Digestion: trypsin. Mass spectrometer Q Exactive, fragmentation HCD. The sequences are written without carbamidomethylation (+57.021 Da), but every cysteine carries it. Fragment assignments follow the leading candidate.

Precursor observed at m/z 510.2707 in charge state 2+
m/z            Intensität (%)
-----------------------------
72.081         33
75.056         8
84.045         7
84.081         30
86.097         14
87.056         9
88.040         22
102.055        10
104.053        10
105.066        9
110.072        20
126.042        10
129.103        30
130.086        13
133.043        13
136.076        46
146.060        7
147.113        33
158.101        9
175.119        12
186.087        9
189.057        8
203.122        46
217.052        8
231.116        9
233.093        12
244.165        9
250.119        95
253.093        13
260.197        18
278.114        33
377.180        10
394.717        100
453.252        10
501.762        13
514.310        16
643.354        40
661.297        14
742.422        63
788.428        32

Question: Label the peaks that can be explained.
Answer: 147.113 y1, 244.165 y2, 514.310 y4, 643.354 y5, 742.422 y6, 278.114 b2, 377.180 b3, 129.103 y1-H2O, 130.086 y1-NH3, 87.056 a1, 250.119 a2, 72.081 imm(V), 84.045 imm(E-H2O), 84.081 imm(K-NH3), 102.055 imm(E), 136.076 imm(Y)

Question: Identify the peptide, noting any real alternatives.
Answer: NYVENRPK
Confidence in the match: 0.99

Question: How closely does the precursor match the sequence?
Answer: The error is +7.1 ppm, given a calculated m/z of 510.2671.

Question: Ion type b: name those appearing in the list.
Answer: b2 and b3.

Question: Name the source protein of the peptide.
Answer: Mitogen-activated protein kinase 9 (Mapk9, Q9WTU6), residues 258 to 265; the same sequence is also encoded elsewhere (other genes: 1).

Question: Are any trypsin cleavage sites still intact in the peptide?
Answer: None present.